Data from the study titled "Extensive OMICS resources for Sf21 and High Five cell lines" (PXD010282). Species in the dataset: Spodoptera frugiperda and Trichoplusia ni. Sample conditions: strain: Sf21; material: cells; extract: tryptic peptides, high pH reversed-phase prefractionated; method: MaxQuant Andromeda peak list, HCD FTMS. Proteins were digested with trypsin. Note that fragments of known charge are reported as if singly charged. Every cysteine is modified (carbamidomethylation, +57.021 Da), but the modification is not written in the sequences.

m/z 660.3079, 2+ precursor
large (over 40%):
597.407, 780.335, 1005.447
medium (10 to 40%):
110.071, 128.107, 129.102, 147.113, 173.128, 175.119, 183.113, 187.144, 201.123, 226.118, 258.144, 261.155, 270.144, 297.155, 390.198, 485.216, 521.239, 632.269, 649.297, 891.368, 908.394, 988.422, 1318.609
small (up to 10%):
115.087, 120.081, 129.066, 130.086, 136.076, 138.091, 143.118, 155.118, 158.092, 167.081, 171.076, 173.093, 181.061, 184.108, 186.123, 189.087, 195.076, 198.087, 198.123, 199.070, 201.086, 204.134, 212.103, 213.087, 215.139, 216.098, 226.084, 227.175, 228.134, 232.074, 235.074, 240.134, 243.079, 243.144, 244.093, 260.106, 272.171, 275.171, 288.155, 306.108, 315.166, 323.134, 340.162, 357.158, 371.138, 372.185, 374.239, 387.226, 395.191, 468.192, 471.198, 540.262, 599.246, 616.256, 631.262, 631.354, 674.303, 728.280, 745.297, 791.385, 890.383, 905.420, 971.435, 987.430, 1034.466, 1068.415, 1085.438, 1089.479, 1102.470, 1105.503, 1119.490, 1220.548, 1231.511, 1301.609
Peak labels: 129.102 y1-H2O | 130.086 y1-NH3 | 147.113 y1 | 173.128 a2 | 183.113 b2-H2O | 184.108 int(NP-CO) | 186.123 y2-H2O | 198.087 int(TN-H2O) | 198.123 int(PQ-CO) | 201.123 b2 | 204.134 y2 | 212.103 int(NP) | 216.098 int(TN) | 226.084 int(EGG-H2O) | 226.118 int(PQ) | 243.144 y3-H2O | 244.093 int(EGG) | 260.106 int(QM) | 261.155 y3 | 297.155 b3-H2O | 315.166 b3 | 340.162 int(NPQ) | 357.158 int(PQM) | 372.185 y4-H2O | 390.198 y4 | 395.191 b4-NH3 | 485.216 int(PQMQ) | 521.239 y5 | 616.256 int(PQMQM) | 632.269 y6-NH3 | 649.297 y6 | 745.297 int(PQMQME) | 780.335 y7 | 890.383 y8-H2O | 891.368 y8-NH3 | 908.394 y8 | 987.430 y9-H2O | 988.422 y9-NH3 | 1005.447 y9 | 1102.470 y10-NH3 | 1119.490 y10 | 1220.548 y11
Best candidate: VTNPQMQMEGGK
Assignment confidence: high
Molecular formula: C53H90N16O19S2
Explained intensity: 59%
Measured neutral mass: 1318.601 Da
Residues whose order the peaks leave open: none